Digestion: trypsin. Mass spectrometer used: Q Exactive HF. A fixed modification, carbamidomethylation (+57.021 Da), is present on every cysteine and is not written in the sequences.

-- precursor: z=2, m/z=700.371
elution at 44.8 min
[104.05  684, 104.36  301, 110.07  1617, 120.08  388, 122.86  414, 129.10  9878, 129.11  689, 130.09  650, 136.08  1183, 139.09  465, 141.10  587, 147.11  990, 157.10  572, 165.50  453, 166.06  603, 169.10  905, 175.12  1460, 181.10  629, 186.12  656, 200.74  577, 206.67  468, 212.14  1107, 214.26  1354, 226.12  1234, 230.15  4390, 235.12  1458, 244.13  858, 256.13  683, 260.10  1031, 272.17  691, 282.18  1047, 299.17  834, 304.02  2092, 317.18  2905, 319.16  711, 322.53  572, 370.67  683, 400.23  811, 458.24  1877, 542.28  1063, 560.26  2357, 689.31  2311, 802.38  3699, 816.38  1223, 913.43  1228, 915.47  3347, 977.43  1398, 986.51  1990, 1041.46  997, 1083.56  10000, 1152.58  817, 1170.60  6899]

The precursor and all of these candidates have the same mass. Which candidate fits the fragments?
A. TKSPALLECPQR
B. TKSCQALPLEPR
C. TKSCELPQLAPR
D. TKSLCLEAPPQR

A - TKSPALLECPQR.

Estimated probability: 0.99
Ion assignments:
129.11,imm R
141.10,int PA-28
169.10,int PA
175.12,y1
212.14,b2-18
226.12,int PQ
230.15,b2
256.13,int SPA
282.18,int PAL
299.17,b3-18
317.18,b3
400.23,y3
458.24,y7^2+
542.28,y9^2+
560.26,y4
689.31,y5
802.38,y6
915.47,y7
986.51,y8
1083.56,y9
1152.58,y10-18
1170.60,y10